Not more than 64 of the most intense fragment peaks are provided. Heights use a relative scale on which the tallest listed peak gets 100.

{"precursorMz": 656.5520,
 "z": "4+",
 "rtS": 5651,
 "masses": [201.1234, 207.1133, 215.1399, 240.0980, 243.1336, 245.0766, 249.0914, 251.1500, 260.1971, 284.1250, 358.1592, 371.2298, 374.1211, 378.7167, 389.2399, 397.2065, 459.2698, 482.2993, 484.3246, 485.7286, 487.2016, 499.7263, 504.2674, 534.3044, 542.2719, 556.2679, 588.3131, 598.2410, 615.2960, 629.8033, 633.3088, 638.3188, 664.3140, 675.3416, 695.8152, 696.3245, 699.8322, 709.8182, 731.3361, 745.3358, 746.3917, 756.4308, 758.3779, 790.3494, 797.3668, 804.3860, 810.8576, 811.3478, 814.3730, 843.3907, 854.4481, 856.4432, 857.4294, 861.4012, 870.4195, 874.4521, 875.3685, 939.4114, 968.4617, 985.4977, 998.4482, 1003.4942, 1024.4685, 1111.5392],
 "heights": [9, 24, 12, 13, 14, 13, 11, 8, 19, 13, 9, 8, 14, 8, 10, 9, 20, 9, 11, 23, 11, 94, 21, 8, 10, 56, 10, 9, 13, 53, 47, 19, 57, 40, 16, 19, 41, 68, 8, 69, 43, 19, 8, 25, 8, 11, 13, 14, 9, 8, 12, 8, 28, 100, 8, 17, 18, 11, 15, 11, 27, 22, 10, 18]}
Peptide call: RFQQDDAHIFC(+57.02)AMEQIEDEIK
Reliability: 99%
Modified residues: carbamidomethylation on C11 | Calculated mass: 2622.1843 Da | Precursor mass error: -2.0 ppm | Explained intensity: 54% | Backbone bonds with an ion: 13 of 20 | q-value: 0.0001 | Source protein: Threonine--tRNA ligase 1, cytoplasmic (TARS1, P26639) | Location: 457-477 | Species: Homo sapiens | Observed mass: 2622.179 Da | Order not fixed by the main ion series: R1-D6, A7-H8, I20-K21
Assigned peaks: y2 260.1971; y3 389.2399; y4 504.2674; y5 633.3088; y6 746.3917; y7 874.4521; y8 1003.4942; b6 790.3494; b8 998.4482; b8^2 499.7263; b9 1111.5392; b9^2 556.2679; b10^2 629.8033; b11^2 709.8182; b12^2 745.3358; b13^2 810.8576; b15^2 939.4114; y3-H2O 371.2298; y5-H2O 615.2960; y7-H2O 856.4432; y7-NH3 857.4294; internal IE-CO 215.1399; internal IE 243.1336; internal ED 245.0766; internal HI 251.1500; internal IED 358.1592; internal EDE 374.1211; internal IEDE 487.2016

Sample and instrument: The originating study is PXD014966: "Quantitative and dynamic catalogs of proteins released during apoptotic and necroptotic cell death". Sampled organism(s): Homo sapiens. Conditions of this sample: time: 7 h; method: label-free. Digestion was done with trypsin. Fragmentation was done with HCD.